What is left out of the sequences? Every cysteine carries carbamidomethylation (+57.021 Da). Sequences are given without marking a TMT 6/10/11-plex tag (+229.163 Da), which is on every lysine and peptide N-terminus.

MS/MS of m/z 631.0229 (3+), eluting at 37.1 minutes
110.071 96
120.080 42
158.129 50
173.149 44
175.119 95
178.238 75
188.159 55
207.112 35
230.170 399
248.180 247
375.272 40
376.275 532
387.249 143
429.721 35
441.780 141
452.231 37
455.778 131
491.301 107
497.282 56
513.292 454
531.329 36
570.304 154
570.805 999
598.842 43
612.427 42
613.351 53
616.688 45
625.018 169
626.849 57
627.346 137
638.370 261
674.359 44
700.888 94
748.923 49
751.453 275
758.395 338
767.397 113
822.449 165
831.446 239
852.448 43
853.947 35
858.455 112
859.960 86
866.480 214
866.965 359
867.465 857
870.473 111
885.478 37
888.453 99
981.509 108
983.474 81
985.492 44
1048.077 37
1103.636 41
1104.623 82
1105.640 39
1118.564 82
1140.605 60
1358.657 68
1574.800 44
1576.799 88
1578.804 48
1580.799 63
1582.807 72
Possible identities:
1) GKEHDDIFDK | 0.99
Chemical formula: C76[13C]12H138N17[15N]3O25
Calculated monoisotopic mass: 1890.0456 Da
Precursor mass error: +0.7 ppm
Explained intensity: 51%
From protein: Dynamin-like GTPase OPA1, mitochondrial (OPA1, A0ABI7ZJL2)
Protein positions: 745-754
Precursor neutral mass: 1890.047 Da
Labelled peaks:
110.071,H immonium
120.080,F immonium
230.170,cleaved tag
376.275,y1
387.249,b3^2+
455.778,b4^2+
491.301,y2
513.292,b5^2+
570.805,b6^2+
625.018,precursor-H2O^3+
627.346,b7^2+
638.370,y3
700.888,b8^2+
751.453,y4
758.395,b9^2+
866.480,y5
981.509,y6
1118.564,y7
1140.605,b6

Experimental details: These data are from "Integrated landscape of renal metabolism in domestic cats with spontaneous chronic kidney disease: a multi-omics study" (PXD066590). The sample originates from Felis catus. Sample details: material: kidney cortex. Enzyme used for proteolysis: trypsin. MS used: Orbitrap Fusion Lumos.